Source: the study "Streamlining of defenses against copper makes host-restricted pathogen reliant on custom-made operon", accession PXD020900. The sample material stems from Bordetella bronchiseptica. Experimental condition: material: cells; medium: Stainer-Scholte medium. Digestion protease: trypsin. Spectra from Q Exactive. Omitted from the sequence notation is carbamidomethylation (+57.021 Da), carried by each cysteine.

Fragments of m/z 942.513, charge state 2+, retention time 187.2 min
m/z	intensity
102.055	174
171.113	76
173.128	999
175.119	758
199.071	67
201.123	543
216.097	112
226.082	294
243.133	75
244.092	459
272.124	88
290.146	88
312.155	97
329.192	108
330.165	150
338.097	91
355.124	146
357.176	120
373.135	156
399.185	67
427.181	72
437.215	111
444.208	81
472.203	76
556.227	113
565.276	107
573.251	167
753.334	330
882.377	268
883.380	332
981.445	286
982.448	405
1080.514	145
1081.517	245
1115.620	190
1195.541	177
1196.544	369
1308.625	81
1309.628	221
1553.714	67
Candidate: AVAEAVDLPTVLYNVPGR
Conf.: 60%
Other possibilities: n/a
Marked peaks:
- y(1), 175.119
- y(3), 329.192
- y(10), 1115.620
- b(2), 171.113
- immonium E, 102.055
Likely also present: SLENELDVVEGMQFDR (2+), giving b(2) 201.123, y(2) 290.146, b(3) 330.165, y(3) 437.215, b(4) 444.208, y(4) 565.276, b(5) 573.251, y(6) 753.334, y(7) 882.377, y(8) 981.445, y(9) 1080.514, y(10) 1195.541, y(11) 1308.625